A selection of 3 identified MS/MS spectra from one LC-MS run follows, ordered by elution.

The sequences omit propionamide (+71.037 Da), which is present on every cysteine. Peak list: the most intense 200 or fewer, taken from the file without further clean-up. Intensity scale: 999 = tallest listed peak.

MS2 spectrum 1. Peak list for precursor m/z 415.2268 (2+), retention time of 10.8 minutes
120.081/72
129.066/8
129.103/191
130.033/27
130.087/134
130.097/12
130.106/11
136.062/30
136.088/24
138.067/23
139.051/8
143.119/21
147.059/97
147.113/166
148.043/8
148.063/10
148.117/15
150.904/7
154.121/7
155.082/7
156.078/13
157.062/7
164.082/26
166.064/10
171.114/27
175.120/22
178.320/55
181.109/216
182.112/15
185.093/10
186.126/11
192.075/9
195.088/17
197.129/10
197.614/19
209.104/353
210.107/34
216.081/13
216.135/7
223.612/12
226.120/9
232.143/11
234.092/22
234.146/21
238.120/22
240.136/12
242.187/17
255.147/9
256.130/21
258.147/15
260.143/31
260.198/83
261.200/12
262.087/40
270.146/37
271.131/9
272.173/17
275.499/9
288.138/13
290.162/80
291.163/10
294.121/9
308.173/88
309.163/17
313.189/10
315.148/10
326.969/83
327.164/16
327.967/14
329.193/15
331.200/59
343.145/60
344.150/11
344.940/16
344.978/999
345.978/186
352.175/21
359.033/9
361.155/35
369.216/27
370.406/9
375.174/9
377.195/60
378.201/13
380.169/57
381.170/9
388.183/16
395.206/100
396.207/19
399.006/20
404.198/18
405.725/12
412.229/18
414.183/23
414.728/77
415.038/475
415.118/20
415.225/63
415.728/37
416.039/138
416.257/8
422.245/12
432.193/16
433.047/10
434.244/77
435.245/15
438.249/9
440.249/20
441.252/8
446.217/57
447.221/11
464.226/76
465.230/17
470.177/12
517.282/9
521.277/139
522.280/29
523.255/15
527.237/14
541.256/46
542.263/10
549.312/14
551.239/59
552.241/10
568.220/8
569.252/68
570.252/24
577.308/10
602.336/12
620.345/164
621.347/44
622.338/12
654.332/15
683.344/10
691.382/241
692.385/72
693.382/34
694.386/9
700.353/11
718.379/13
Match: HAVSCLK picked at isotope +1 (prob. 99%)
Monoisotopic mass: 827.4324 Da | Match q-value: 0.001 | Order not fixed by the main ion series: none
Assignments:
y1-H2O 129.10
y1-NH3 130.09
AV-CO internal 143.12
y1 147.11
y1 13C 148.12
AV internal 171.11
a2 181.11
a2 13C 182.11
b2 209.10
b2 13C 210.11
SC-CO internal 234.09
AVS-H2O internal 240.14
y2-H2O 242.19
AVS internal 258.15
CL-CO internal 260.14
y2 260.20
y2 13C 261.20
SC internal 262.09
CL internal 288.14
b3-H2O 290.16
b3-H2O 13C 291.16
b3 308.17
VSC-H2O internal 343.15
VSC-H2O internal 13C 344.15
VSC internal 361.16
SCL internal 375.17
b4-H2O 377.20
b4-H2O 13C 378.20
b4 395.21
b4 13C 396.21
parent++ 414.73
parent++ 13C 415.23
parent++ 13C2 415.73
AVSC internal 432.19
y3 434.24
y3 13C 435.25
y4 521.28
y4 13C 522.28
a5 541.26
a5 13C 542.26
b5-H2O 551.24
b5-H2O 13C 552.24
b5 569.25
b5 13C 570.25
y5-H2O 602.34
y5 620.35
y5 13C 621.35
y6 691.38
y6 13C 692.39

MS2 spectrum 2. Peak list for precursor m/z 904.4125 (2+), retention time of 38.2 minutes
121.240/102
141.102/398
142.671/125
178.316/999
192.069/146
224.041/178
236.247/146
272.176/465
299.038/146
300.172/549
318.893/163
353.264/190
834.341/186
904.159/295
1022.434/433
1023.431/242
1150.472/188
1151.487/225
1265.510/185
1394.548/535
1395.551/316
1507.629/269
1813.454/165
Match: IWIEDQSTNCGENAR picked at isotope +1 (prob. 90%)
Monoisotopic mass: 1805.8003 Da | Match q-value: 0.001 | Order not fixed by the main ion series: I1-W2, S7-T8, N9-R15
Assignments:
a2 272.18
b2 300.17
y7 834.34
y9 1022.43
y9 13C 1023.43
y10 1150.47
y11 1265.51
y12 1394.55
y12 13C 1395.55
y13 1507.63

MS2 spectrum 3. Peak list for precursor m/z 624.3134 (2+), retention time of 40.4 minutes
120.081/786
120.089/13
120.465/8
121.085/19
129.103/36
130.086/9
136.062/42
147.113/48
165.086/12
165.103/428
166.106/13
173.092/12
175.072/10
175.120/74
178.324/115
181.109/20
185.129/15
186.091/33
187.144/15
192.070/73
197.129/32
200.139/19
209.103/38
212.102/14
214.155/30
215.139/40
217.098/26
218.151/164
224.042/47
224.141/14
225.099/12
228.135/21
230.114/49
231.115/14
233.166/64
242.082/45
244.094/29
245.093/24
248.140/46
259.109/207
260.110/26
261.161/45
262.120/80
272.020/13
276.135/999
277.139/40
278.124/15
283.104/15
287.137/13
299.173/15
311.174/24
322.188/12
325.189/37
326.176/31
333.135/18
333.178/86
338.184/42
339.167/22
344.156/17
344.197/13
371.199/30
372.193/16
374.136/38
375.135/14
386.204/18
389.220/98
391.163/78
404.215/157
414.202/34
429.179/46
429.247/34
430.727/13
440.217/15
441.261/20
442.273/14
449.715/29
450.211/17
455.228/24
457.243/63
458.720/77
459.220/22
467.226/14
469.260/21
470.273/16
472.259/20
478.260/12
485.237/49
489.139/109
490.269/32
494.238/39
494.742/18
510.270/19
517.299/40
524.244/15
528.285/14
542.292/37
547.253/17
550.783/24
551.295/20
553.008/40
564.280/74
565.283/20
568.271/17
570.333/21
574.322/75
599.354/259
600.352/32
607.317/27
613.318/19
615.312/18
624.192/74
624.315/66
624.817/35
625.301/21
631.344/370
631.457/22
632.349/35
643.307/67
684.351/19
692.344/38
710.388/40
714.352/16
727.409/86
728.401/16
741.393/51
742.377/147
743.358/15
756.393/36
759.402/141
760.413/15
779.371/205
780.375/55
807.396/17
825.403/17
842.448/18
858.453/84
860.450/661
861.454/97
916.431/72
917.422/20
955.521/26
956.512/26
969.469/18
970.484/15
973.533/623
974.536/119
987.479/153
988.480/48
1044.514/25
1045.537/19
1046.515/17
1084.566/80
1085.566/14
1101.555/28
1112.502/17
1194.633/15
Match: FLAHSQPEYR (prob. 98%)
Monoisotopic mass: 1246.6095 Da | Mass error: +2.2 ppm | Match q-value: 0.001 | Order not fixed by the main ion series: none
Assignments:
Imm-F 120.08
Imm-F 13C 121.09
y1 175.12
a2 233.17
b2 261.16
LAH internal 322.19
y2 338.18
a4 441.26
y7-H2O++ 449.72
y7-NH3++ 450.21
y7++ 458.72
y7++ 13C 459.22
y3 467.23
b4 469.26
y8-H2O++ 485.24
y8++ 494.24
y8++ 13C 494.74
y4-NH3 547.25
y9++ 550.78
y4 564.28
y4 13C 565.28
parent-H2O++ 615.31
parent++ 624.32
parent++ 13C 624.82
b6 684.35
y5 692.34
y6 779.37
y6 13C 780.38
y7 916.43
y8-H2O 969.47
y8 987.48
y8 13C 988.48

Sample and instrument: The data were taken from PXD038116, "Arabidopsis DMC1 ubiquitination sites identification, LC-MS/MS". The study asks how the meiotic recombinase DMC1 of Arabidopsis is ubiquitinated and degraded. Recombinant DMC1 expressed in and purified from E. coli was ubiquitinated in vitro and analysed by LC-MS/MS to map ubiquitinated lysines. Sample conditions: organism: Arabidopsis thaliana; material: recombinant DMC1 protein purified from Escherichia coli; treatment: in vitro ubiquitination assay. Enzyme: trypsin. MS/MS acquired on Orbitrap Fusion Lumos.